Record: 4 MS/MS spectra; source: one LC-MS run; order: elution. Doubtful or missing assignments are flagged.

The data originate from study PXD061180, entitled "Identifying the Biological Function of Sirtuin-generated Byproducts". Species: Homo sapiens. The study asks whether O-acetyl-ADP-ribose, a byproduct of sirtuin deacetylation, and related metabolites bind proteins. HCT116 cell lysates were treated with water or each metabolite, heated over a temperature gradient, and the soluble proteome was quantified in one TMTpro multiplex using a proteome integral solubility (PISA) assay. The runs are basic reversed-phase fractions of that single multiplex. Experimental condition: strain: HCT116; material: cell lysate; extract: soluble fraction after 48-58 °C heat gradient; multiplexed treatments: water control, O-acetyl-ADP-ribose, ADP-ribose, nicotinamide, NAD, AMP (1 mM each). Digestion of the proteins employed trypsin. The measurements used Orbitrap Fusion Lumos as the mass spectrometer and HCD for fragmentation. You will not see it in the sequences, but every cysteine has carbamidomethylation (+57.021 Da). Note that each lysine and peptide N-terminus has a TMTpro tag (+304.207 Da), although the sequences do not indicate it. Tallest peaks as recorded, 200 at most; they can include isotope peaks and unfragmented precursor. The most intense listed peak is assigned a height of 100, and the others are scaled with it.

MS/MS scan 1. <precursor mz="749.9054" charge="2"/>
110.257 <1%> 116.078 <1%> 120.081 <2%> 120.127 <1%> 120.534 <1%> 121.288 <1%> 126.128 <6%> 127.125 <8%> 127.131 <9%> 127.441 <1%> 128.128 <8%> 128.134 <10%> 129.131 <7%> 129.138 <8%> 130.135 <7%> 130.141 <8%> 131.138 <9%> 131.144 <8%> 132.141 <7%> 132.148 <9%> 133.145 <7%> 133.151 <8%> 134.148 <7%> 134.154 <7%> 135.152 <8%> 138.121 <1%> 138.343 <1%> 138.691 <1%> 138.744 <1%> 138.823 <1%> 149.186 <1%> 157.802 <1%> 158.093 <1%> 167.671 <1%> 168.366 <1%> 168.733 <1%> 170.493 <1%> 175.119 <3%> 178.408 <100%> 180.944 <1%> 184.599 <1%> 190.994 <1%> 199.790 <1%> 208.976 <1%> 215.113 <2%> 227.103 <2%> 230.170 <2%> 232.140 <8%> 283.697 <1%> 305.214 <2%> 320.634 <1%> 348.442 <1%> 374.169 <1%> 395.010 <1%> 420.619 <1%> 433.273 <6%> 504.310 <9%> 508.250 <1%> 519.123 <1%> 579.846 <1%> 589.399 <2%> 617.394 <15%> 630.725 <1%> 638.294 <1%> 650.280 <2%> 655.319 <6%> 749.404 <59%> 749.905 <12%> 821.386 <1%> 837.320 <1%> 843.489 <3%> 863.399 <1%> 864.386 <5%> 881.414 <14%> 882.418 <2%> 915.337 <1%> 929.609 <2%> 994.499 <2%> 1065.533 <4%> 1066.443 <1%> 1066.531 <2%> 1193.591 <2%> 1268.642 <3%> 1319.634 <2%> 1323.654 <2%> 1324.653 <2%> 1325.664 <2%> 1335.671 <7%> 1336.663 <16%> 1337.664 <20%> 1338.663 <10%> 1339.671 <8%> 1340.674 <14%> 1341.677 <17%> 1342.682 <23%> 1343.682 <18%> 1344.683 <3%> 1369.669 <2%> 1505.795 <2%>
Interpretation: QAIPEFFEGR isolated at M+1, 99%
Formula: C63[13C]7H105N15[15N]2O19 | Observed mass: 1497.796 Da (M+1 peak)
Assignments:
precursor^2: 749.40
b3: 617.39
y7: 881.41
precursor^2 13C: 749.91
reporter ion: 128.13
reporter ion: 127.13
b2: 504.31
reporter ion: 132.15
reporter ion: 131.14
reporter ion: 128.13
reporter ion: 129.14
reporter ion: 130.14
reporter ion: 127.13
reporter ion: 133.15
reporter ion: 135.15
reporter ion: 131.14
y2: 232.14
reporter ion: 134.15
reporter ion: 132.14
reporter ion: 133.15
reporter ion: 134.15
reporter ion: 129.13
reporter ion: 130.14
b1: 433.27
reporter ion: 126.13
y5: 655.32
y7-NH3: 864.39
y9: 1065.53
y1: 175.12
b5: 843.49
y9 13C: 1066.53
a3: 589.40
y7 13C: 882.42
int PEFFE: 650.28
y8: 994.50
y2-NH3: 215.11
whole tag: 305.21
F immonium: 120.08
y4: 508.25
y7-H2O: 863.40
int PEF: 374.17
y5-NH3: 638.29
y1-NH3: 158.09

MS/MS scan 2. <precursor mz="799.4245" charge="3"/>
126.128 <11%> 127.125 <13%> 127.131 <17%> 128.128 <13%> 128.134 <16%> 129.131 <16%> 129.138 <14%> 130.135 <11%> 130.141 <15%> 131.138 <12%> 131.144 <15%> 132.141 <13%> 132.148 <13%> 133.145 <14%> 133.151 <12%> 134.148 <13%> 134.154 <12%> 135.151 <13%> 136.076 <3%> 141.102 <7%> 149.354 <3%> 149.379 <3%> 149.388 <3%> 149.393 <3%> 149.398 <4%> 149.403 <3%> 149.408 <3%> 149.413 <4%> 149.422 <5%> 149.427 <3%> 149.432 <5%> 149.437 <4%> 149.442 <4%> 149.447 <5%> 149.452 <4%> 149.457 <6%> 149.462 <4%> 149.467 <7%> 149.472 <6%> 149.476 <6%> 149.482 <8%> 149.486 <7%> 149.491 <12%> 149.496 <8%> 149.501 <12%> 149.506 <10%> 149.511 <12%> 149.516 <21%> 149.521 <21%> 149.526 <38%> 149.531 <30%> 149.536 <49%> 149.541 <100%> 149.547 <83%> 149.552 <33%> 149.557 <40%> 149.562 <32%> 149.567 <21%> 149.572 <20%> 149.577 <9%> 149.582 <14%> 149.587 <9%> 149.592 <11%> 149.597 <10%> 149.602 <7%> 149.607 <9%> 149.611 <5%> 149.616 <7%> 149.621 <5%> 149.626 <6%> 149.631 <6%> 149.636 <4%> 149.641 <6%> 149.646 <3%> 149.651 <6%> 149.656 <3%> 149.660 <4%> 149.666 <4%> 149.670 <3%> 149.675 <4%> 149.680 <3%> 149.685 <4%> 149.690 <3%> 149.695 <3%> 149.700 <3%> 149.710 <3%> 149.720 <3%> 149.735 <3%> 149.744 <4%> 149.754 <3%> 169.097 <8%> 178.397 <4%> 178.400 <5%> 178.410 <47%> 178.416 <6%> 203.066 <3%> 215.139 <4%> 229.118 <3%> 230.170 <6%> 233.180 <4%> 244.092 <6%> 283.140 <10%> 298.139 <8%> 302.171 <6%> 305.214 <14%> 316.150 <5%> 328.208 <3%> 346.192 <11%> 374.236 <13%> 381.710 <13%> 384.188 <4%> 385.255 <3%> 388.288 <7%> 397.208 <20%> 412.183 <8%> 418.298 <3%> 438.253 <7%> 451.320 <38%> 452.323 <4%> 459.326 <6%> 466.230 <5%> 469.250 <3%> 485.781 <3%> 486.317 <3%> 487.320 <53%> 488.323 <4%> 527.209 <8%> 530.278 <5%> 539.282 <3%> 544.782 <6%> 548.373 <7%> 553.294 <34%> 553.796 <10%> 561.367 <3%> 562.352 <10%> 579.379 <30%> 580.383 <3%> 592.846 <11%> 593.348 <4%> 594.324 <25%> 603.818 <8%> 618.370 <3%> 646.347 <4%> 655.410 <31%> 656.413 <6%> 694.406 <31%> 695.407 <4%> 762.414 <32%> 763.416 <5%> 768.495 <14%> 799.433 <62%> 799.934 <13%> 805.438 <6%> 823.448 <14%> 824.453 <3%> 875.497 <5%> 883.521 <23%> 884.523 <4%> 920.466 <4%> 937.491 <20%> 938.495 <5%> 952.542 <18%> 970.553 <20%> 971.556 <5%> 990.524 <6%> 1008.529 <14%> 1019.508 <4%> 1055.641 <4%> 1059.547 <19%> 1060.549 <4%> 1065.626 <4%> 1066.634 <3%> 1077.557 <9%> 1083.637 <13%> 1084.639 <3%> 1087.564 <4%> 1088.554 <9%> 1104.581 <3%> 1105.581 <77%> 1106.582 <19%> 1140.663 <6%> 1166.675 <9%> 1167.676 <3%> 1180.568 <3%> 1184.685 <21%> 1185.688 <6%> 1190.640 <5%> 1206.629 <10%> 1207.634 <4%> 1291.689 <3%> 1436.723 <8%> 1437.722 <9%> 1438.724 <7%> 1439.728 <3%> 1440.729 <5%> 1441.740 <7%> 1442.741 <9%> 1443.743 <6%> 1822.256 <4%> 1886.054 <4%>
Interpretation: CIP[Oxidation]ALDSLTPANEDQK, 25%
Observed mass: 2395.252 Da
Assignments:
y7: 1105.58
y1: 451.32
y7^2: 553.29
b4: 762.41
y3: 694.41
y2: 579.38
y5: 937.49
y7 13C: 1106.58
b7-H2O: 1059.55
reporter ion: 127.13
reporter ion: 128.13
reporter ion: 129.13
reporter ion: 130.14
reporter ion: 131.14
y6: 1008.53
reporter ion: 133.15
reporter ion: 129.14
y4: 823.45
whole tag: 305.21
reporter ion: 135.15
reporter ion: 132.15
reporter ion: 127.13
reporter ion: 134.15
reporter ion: 128.13
reporter ion: 132.14
reporter ion: 131.14
reporter ion: 133.15
reporter ion: 134.15
reporter ion: 126.13
reporter ion: 130.14
y8: 1206.63
y7^2 13C: 553.80
int PAN: 283.14
y2-NH3: 562.35
b7: 1077.56
y7-NH3: 1088.55
int PANED: 527.21
y8^2: 603.82
int PANE: 412.18
int LDS-H2O: 298.14
y7-NH3^2: 544.78
b6: 990.52
int SLT: 302.17
y4-H2O: 805.44
b5: 875.50
int LDS: 316.15
b4 13C: 763.42
b8: 1190.64
y5 13C: 938.50
int TPAN: 384.19
y8 13C: 1207.63
y5-NH3: 920.47
y3 13C: 695.41
y7-H2O: 1087.56
y1 13C: 452.32
b7-H2O 13C: 1060.55
y5^2: 469.25
b9: 1291.69
y2 13C: 580.38
y2-H2O: 561.37
y4 13C: 824.45

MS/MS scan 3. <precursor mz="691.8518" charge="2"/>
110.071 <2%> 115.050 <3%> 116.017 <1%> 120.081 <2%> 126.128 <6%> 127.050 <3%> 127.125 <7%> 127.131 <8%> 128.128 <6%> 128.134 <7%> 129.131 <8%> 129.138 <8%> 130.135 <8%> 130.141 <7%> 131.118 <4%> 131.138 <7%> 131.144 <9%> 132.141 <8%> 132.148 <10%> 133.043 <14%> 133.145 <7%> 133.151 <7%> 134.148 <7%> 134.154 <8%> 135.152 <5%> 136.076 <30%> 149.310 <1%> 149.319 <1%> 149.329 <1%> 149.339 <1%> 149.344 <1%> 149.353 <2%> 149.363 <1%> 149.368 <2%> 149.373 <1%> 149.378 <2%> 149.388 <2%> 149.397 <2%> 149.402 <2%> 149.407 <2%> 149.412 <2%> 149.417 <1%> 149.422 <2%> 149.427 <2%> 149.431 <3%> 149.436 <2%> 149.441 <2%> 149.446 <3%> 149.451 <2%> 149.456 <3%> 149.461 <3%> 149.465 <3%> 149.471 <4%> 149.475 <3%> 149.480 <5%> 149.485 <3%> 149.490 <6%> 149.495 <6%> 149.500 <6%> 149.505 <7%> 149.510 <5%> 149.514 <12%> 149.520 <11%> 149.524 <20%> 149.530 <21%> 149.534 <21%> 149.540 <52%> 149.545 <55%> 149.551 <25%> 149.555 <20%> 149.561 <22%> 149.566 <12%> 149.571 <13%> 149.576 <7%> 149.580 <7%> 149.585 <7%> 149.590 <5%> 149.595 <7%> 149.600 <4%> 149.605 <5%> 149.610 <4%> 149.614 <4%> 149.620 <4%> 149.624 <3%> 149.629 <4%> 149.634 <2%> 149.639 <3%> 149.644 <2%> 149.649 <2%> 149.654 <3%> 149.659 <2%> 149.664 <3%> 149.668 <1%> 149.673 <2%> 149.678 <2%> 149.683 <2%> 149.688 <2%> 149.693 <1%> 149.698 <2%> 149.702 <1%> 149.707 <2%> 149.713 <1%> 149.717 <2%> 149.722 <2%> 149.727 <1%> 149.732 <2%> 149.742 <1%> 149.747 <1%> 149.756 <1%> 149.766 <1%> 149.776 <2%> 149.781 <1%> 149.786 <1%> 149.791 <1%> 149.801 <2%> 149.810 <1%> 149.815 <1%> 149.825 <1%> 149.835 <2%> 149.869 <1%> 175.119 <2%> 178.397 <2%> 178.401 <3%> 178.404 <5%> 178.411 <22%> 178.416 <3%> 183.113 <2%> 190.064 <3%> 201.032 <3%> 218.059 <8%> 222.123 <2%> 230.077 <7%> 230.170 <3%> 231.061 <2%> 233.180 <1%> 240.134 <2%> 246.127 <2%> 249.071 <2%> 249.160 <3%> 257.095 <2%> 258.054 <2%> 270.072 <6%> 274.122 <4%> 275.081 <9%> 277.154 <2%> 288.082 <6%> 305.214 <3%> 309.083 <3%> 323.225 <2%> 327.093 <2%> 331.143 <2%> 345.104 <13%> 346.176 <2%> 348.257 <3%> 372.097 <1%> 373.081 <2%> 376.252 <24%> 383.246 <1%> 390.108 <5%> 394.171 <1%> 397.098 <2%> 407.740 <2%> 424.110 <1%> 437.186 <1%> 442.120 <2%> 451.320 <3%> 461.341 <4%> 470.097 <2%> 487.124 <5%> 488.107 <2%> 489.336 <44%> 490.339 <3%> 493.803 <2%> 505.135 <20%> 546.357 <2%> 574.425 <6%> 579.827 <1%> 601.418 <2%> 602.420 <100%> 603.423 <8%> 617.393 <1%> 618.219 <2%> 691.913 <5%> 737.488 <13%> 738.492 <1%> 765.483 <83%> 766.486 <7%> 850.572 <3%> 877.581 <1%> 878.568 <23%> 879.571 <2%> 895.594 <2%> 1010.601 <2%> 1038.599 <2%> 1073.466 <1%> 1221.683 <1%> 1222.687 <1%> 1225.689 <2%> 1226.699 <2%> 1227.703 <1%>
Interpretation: ALLYLCGGD[Dehydrated]D, 45%; else ALLYLCGGDD[Dehydrated], 45%
The doubt is over which residue is modified.
Observed mass: 1381.689 Da
Assignments (top candidate):
b3: 602.42
b4: 765.48
b2: 489.34
Y immonium: 136.08
b1: 376.25
b5: 878.57
y5: 505.14
C(cam) immonium: 133.04
a4: 737.49
y4: 345.10
reporter ion: 132.15
reporter ion: 131.14
int CGG: 275.08
reporter ion: 130.14
reporter ion: 129.14
reporter ion: 134.15
reporter ion: 129.13
reporter ion: 127.13
b3 13C: 603.42
reporter ion: 132.14
reporter ion: 128.13
reporter ion: 130.14
b4 13C: 766.49
reporter ion: 134.15
reporter ion: 133.15
reporter ion: 131.14
reporter ion: 133.15
reporter ion: 127.13
y3: 288.08
y3-H2O: 270.07
a3: 574.43
reporter ion: 126.13
reporter ion: 128.13
reporter ion: 135.15
y5-H2O: 487.12
a2: 461.34
a5: 850.57
whole tag: 305.21
a1: 348.26
b2 13C: 490.34
b6: 1038.60
y2: 231.06
y6: 618.22
y4-H2O: 327.09
b5 13C: 879.57
int LCG: 331.14
a6: 1010.60
a4 13C: 738.49
int CGGD[Dehydrated]: 372.10
int YLC: 437.19

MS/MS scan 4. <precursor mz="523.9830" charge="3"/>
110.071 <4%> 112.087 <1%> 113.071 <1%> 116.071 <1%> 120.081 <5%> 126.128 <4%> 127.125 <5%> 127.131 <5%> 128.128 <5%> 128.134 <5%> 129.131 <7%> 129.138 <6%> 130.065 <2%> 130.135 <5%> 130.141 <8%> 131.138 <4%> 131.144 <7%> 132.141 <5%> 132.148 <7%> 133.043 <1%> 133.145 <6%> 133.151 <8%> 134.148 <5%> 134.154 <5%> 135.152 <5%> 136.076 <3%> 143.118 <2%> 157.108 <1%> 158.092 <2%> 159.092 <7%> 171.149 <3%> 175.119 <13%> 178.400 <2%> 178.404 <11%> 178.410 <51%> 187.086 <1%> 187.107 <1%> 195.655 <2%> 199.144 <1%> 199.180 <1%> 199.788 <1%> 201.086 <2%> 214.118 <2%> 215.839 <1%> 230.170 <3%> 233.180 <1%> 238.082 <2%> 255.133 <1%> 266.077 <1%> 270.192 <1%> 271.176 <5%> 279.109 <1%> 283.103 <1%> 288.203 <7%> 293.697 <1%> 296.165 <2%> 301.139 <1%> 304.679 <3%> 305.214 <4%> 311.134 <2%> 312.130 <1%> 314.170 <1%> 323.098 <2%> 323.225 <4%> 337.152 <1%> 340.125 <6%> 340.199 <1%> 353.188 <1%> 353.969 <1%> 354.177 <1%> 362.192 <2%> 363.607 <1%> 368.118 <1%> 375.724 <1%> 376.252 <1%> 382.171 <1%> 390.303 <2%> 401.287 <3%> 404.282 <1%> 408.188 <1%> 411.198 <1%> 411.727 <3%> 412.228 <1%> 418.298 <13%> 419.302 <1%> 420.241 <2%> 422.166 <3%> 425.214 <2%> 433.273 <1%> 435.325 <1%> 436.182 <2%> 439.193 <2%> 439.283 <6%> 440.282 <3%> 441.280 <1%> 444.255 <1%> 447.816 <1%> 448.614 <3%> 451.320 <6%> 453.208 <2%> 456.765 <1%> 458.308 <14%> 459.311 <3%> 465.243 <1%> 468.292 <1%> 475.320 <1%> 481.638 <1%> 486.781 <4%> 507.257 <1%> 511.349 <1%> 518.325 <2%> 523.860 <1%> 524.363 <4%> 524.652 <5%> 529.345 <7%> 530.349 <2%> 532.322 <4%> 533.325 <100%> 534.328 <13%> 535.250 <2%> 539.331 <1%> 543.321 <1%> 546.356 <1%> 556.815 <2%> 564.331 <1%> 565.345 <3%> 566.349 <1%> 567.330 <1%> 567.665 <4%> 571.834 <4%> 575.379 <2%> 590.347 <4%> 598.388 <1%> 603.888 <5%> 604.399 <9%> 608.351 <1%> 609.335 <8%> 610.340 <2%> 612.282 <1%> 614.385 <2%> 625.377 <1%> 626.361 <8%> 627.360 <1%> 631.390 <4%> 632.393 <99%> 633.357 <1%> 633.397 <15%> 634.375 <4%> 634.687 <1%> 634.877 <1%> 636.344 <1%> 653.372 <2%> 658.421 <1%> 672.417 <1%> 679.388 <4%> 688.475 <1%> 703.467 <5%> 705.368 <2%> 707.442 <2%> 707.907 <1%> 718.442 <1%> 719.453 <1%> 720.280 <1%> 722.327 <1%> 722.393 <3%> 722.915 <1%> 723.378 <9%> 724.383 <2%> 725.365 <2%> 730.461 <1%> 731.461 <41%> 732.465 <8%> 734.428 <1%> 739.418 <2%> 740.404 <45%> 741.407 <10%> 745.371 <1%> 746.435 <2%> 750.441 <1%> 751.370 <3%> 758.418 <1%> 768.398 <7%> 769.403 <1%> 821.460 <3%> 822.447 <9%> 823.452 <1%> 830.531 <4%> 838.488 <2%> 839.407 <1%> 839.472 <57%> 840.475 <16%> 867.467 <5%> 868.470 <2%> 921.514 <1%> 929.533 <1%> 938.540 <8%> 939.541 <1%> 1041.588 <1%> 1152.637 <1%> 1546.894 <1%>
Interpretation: IDVVVNN[Ammonia-loss]AGILR, 75%
Observed mass: 1568.927 Da
Assignments:
b2: 533.33
b3: 632.39
y8: 839.47
y7: 740.40
b4: 731.46
y8 13C: 840.48
b3 13C: 633.40
y4: 458.31
b1: 418.30
y1: 175.12
b2 13C: 534.33
y7 13C: 741.41
a3: 604.40
y7-NH3: 723.38
y8-NH3: 822.45
y6-NH3: 609.34
b4 13C: 732.47
reporter ion: 133.15
y6: 626.36
y9: 938.54
reporter ion: 130.14
y5: 529.35
reporter ion: 129.13
y2: 288.20
reporter ion: 131.14
reporter ion: 132.15
reporter ion: 133.15
int NN[Ammonia-loss]AG: 340.13
reporter ion: 129.14
reporter ion: 128.13
reporter ion: 128.13
reporter ion: 132.14
reporter ion: 130.14
reporter ion: 135.15
reporter ion: 127.13
reporter ion: 127.13
reporter ion: 134.15
y2-NH3: 271.18
reporter ion: 134.15
a4: 703.47
reporter ion: 131.14
reporter ion: 126.13
b5: 830.53
whole tag: 305.21
y8-NH3^2: 411.73
int VV-CO: 171.15
y4 13C: 459.31
y3: 401.29
a1: 390.30
y1-NH3: 158.09
y7-NH3^2: 362.19
y7-NH3 13C: 724.38
y8^2: 420.24
y5 13C: 530.35
b3-H2O: 614.39
int VNN[Ammonia-loss]: 311.13
y6-NH3 13C: 610.34
int VN: 214.12
R-NH3 immonium: 112.09
y6 13C: 627.36
y9-NH3: 921.51
y8-NH3 13C: 823.45
b1 13C: 419.30
y4-NH3: 441.28
y8-NH3^2 13C: 412.23
y9 13C: 939.54
y11: 1152.64
int VNN[Ammonia-loss]A: 382.17
int NN[Ammonia-loss]A: 283.10
y1-H2O: 157.11
int VV: 199.14
y2-H2O: 270.19
int DVV: 314.17
b7: 1041.59